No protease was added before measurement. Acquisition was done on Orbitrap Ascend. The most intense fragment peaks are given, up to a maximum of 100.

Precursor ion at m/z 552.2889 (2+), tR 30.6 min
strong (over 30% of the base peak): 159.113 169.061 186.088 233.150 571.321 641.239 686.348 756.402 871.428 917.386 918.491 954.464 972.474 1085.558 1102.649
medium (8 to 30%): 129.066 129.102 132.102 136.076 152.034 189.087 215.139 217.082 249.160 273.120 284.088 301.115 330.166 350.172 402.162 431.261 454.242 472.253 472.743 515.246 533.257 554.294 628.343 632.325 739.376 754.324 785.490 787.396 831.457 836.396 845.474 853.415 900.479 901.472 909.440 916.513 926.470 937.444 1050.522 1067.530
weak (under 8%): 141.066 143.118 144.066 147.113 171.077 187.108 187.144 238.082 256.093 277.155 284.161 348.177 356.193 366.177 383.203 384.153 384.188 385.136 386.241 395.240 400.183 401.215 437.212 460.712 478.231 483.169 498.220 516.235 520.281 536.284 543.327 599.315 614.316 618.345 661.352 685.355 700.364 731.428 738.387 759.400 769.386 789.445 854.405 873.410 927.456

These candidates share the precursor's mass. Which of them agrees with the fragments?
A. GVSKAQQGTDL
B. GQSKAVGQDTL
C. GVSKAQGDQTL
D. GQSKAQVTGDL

B, i.e. GQSKAVGQDTL. Looking at matched b and y ions, we get 6 for A, 16 for B, 7 for C and 9 for D.

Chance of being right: 99%
Peak identities: 132.102 y1 | 169.061 b2-NH3 | 186.088 b2 | 189.087 internal DT-CO | 215.139 y2-H2O | 217.082 internal DT | 233.150 y2 | 256.093 b3-NH3 | 273.120 b3 | 301.115 internal GQD | 330.166 y3-H2O | 348.177 y3 | 356.193 internal AVGQ | 383.203 b4-H2O | 384.188 b4-NH3 | 386.241 internal SKAV | 400.183 internal VGQD | 401.215 b4 | 402.162 internal GQDT | 454.242 b5-H2O | 472.253 b5 | 478.231 b10-NH3++ | 515.246 y5-H2O | 516.235 y5-NH3 | 533.257 y5 | 543.327 a6 | 554.294 b6-NH3 | 571.321 b6 | 614.316 y6-H2O | 628.343 b7 | 632.325 y6 | 685.355 y7-H2O | 738.387 b8-H2O | 739.376 b8-NH3 | 756.402 b8 | 831.457 y8 | 853.415 b9-H2O | 854.405 b9-NH3 | 871.428 b9 | 900.479 y9-H2O | 901.472 y9-NH3 | 918.491 y9 | 954.464 b10-H2O | 972.474 b10